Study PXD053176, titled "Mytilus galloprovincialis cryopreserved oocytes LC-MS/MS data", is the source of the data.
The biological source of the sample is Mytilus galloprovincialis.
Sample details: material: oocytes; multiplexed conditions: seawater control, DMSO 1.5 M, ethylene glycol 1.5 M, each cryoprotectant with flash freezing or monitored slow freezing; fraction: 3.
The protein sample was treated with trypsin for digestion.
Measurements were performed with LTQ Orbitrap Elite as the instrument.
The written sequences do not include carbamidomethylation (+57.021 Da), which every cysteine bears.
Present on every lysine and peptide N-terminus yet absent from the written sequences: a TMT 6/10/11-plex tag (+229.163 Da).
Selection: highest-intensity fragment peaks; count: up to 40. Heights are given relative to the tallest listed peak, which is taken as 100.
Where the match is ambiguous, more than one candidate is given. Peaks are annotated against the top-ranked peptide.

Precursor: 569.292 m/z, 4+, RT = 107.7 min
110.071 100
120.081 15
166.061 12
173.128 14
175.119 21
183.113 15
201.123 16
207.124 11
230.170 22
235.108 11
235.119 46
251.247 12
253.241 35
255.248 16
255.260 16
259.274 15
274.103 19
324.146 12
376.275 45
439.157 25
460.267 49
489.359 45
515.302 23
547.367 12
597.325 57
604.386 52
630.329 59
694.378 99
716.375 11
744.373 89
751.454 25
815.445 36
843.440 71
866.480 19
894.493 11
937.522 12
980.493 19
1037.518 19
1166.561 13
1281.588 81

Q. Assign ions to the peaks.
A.
175.119	y1
460.267	y3
597.325	y4
694.378	y5
894.493	y7
515.302	b3
630.329	b4
744.373	b5
843.440	b6
980.493	b7
1037.518	b8
1166.561	b9
1281.588	b10
716.375	a5
815.445	a6
173.128	VT-CO internal
183.113	VT-H2O internal
201.123	VT internal
207.124	PH-CO internal
235.119	PH internal
324.146	HW internal
439.157	HGED internal
110.071	immonium H
230.170	intact tag

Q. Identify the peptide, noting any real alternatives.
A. DGLDNVHGEDVTVPHWVR (prob. 99%)

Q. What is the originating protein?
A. Carboxypeptidase Q (MGAL_10B078938, A0A8B6G952), residues 96 to 113.

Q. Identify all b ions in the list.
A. b3, b4, b5, b6, b7, b8, b9 and b10.

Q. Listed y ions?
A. y1, y3, y4, y5 and y7.